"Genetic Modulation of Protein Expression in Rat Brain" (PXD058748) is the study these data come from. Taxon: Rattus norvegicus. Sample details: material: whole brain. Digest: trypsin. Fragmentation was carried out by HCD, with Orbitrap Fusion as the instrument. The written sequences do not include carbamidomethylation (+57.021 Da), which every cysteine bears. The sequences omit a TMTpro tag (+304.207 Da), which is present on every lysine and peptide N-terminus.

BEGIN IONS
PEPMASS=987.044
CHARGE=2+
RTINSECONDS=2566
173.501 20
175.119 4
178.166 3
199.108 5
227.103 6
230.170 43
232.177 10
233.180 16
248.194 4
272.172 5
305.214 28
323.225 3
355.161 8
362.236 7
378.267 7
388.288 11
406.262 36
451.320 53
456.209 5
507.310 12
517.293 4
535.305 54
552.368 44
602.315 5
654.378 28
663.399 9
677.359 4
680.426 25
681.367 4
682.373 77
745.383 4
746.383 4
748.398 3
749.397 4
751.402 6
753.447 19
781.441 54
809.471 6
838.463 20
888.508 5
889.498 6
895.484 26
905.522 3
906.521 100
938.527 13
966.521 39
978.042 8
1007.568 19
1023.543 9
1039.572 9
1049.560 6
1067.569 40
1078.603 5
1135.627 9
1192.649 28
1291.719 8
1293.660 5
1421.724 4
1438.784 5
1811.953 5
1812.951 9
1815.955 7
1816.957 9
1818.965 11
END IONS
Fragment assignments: 199.108 (internal TP); 227.103 (internal PE); 305.214 (cleaved tag); 355.161 (internal PEQ); 378.267 (a1); 406.262 (b1); 451.320 (y1); 456.209 (internal TPEQ); 507.310 (a2); 517.293 (b2-H2O); 535.305 (b2); 552.368 (y2); 654.378 (a3); 663.399 (y3-NH3); 680.426 (y3); 682.373 (b3); 753.447 (a4); 781.441 (b4); 809.471 (y4); 838.463 (b5); 888.508 (y5-H2O); 889.498 (y5-NH3); 895.484 (b6); 906.521 (y5); 938.527 (a7); 966.521 (b7); 978.042 (parent-H2O 2+); 1007.568 (y6); 1039.572 (a8); 1049.560 (b8-H2O); 1067.569 (b8); 1078.603 (y7); 1135.627 (y8); 1192.649 (y9); 1291.719 (y10); 1293.660 (b10); 1421.724 (b11); 1438.784 (y11)
Top candidate: TEFVGGATPEQTK
Confidence in the match: 99%
Other possibilities: -
Share of listed intensity explained: 80%
Cleavages seen: 12 of 12
Protein: Autophagy related 2B (Atg2b, F1MAF8)
Order not shown by the fragments: none